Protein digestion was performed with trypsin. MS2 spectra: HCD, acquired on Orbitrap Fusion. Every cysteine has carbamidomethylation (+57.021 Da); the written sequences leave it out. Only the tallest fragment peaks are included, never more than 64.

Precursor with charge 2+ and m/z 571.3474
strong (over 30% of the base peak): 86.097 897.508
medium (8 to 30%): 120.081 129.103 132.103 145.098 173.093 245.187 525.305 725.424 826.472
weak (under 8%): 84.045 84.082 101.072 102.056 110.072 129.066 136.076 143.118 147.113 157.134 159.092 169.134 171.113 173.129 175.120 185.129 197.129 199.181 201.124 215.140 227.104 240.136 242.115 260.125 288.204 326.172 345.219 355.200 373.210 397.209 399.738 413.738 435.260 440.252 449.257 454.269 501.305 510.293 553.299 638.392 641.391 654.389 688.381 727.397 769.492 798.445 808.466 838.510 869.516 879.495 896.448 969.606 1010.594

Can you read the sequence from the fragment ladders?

The precursor sits at m/z 571.3474 with charge 2+, so the neutral mass is 1140.680 Da.

y-ion ladder, read starting at the C-terminus, from H2O plus a proton (19.018):
y1 132.103: +113.085 = L/I
y2 245.187: +113.084 = L/I
y 641.391: +396.204 = an unassigned stretch
y 769.492: +128.101 = K
y 969.606: +200.114 = perhaps L/I + S, or T + V (order unknown)
Between the last y ion and the whole peptide (MH+): 172.08 = perhaps A + T (order unknown)

b series, N-terminal residue first, counted from a proton (1.007):
b2 173.093: +172.086 = perhaps A + T (order unknown)
b3 260.125: +87.032 = S
b4 373.210: +113.085 = L/I
b5 501.305: +128.095 = K
b7 727.397: +226.092 = perhaps E + P (order unknown)
b8 826.472: +99.075 = V
b9 897.508: +71.036 = A
b10 1010.594: +113.086 = L/I
From the last b ion to the whole peptide (MH+, less water): 113.08 = L/I

What the steps support is <172.086>SLK<226.092>VALL; they leave the rest open. Leu and Ile weigh the same, so both are written L.

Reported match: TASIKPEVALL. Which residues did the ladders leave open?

172.086: TA, 172.085 by calculation
226.092: PE, 226.095 by calculation
Total: 1140.675 Da calculated, 1140.680 Da from the precursor.

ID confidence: firm, 99%
Interpreted peaks: 132.103 is y1+ | 245.187 is y2+ | 641.391 is y6+ | 769.492 is y7+ | 969.606 is y9+ | 173.093 is b2+ | 260.125 is b3+ | 373.210 is b4+ | 501.305 is b5+ | 727.397 is b7+ | 826.472 is b8+ | 413.738 is b8++ | 897.508 is b9+ | 449.257 is b9++ | 1010.594 is b10+ | 242.115 is b3-H2O+ | 355.200 is b4-H2O+ | 808.466 is b8-H2O+ | 879.495 is b9-H2O+ | 440.252 is b9-H2O++ | 145.098 is a2+ | 869.516 is a9+ | 143.118 is internal VA-CO | 157.134 is internal AL-CO | 171.113 is internal VA | 173.129 is internal SI-CO | 185.129 is internal AL | 201.124 is internal SI | 227.104 is internal PE | 326.172 is internal PEV | 397.209 is internal PEVA | 454.269 is internal KPEV | 510.293 is internal PEVAL | 84.045 is imm. E-H2O | 84.082 is imm. K-NH3 | 86.097 is imm. L/I | 102.056 is imm. E